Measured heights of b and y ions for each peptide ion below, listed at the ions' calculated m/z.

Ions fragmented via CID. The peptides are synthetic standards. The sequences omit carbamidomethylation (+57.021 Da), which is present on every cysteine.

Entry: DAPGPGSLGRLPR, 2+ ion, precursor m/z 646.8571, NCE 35
187.071, 2 <b2>
272.172, 60 <y2>
284.124, 1 <b3>
341.146, 23 <b4>
356.235, 8 <y6^2>
385.256, 49 <y3>
428.262, 8 <y8^2>
438.198, 4 <b5>
476.788, 90 <y9^2>
495.220, 5 <b6>
505.299, 147 <y10^2>
511.275, 9 <b11^2>
541.357, 13 <y4>
553.825, 866 <y11^2>
559.801, 58 <b12^2>
582.252, 34 <b7>
589.344, 10000 <y12^2>
598.378, 33 <y5>
695.336, 18 <b8>
711.462, 14 <y6>
752.357, 5 <b9>
798.494, 17 <y7>
855.516, 8 <y8>
908.458, 34 <b10>
952.569, 18 <y9>
1009.590, 25 <y10>
1021.543, 57 <b11>
1106.643, 3 <y11>
1118.595, 16 <b12>

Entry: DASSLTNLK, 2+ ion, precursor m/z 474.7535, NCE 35
147.113, 214 <y1>
187.071, 2915 <b2>
238.147, 17 <y4^2>
260.197, 881 <y2>
274.103, 1704 <b3>
294.689, 44 <y5^2>
338.205, 70 <y6^2>
361.135, 518 <b4>
374.240, 1436 <y3>
381.721, 1937 <y7^2>
417.240, 149 <y8^2>
475.287, 2 <y4>
575.267, 804 <b6>
588.372, 2810 <y5>
675.404, 4451 <y6>
689.310, 218 <b7>
762.436, 10000 <y7>
802.394, 453 <b8>
833.473, 4 <y8>

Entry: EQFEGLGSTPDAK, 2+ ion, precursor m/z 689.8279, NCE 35
218.150, 344 <y2>
258.108, 472 <b2>
333.177, 296 <y3>
338.169, 26 <y7^2>
394.711, 86 <y8^2>
405.177, 186 <b3>
423.222, 71 <y9^2>
430.230, 5610 <y4>
531.277, 3958 <y5>
534.219, 439 <b4>
561.277, 1334 <y11^2>
591.241, 317 <b5>
618.309, 2084 <y6>
625.307, 561 <y12^2>
675.331, 10000 <y7>
704.325, 1068 <b6>
761.346, 500 <b7>
788.415, 1049 <y8>
845.436, 4333 <y9>
848.378, 668 <b8>
949.426, 1155 <b9>
974.479, 1782 <y10>
1046.479, 19 <b10>
1121.547, 2128 <y11>
1161.506, 394 <b11>
1232.543, 498 <b12>
1249.606, 31 <y12>

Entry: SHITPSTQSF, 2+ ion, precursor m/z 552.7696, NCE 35
166.086, 19 <y1>
268.645, 46 <b5^2>
362.685, 72 <b7^2>
439.230, 9873 <b4>
482.225, 676 <y4>
509.254, 105 <y9^2>
569.257, 220 <y5>
623.315, 1755 <b6>
666.309, 8662 <y6>
724.362, 2487 <b7>
767.357, 839 <y7>
852.421, 10000 <b8>
880.441, 186 <y8>
939.453, 3738 <b9>
1017.500, 3 <y9>

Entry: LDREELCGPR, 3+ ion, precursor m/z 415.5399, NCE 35
136.589, 75 <y2^2>
165.100, 60 <y3^2>
175.119, 246 <y1>
193.113, 21 <b3^2>
229.118, 379 <b2>
245.116, 2593 <y4^2>
257.635, 259 <b4^2>
272.172, 1128 <y2>
301.658, 1372 <y5^2>
322.156, 963 <b5^2>
329.193, 8657 <y3>
366.179, 63 <y6^2>
378.698, 4438 <b6^2>
385.219, 603 <b3>
430.700, 84 <y7^2>
458.713, 2236 <b7^2>
487.224, 289 <b8^2>
489.224, 10000 <y4>
508.751, 1788 <y8^2>
514.262, 467 <b4>
535.750, 18 <b9^2>
566.264, 3579 <y9^2>
602.308, 779 <y5>
643.305, 3254 <b5>
731.350, 29 <y6>
756.389, 1617 <b6>
860.393, 59 <y7>
916.419, 47 <b7>
973.441, 21 <b8>

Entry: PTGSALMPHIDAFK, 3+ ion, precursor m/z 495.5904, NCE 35
147.113, 160 <y1>
183.113, 56 <y3^2>
199.108, 1307 <b2>
256.129, 222 <b3>
294.181, 365 <y2>
297.168, 56 <y5^2>
343.161, 267 <b4>
365.218, 2646 <y3>
414.198, 10000 <b5>
414.224, 10000 <y7^2>
446.721, 862 <b9^2>
479.744, 817 <y8^2>
480.245, 1387 <y4>
503.263, 267 <b10^2>
527.282, 2576 <b6>
536.286, 905 <y9^2>
560.776, 1746 <b11^2>
571.805, 818 <y10^2>
593.329, 1479 <y5>
596.295, 878 <b12^2>
615.321, 1226 <y11^2>
643.832, 6255 <y12^2>
658.323, 1400 <b7>
669.829, 551 <b13^2>
694.356, 3564 <y13^2>
730.388, 767 <y6>
755.376, 179 <b8>
827.441, 7324 <y7>
892.435, 109 <b9>
958.482, 1344 <y8>
1005.519, 26 <b10>
1071.566, 263 <y9>
1120.546, 7 <b11>
1142.603, 74 <y10>
1191.583, 27 <b12>
1229.635, 5 <y11>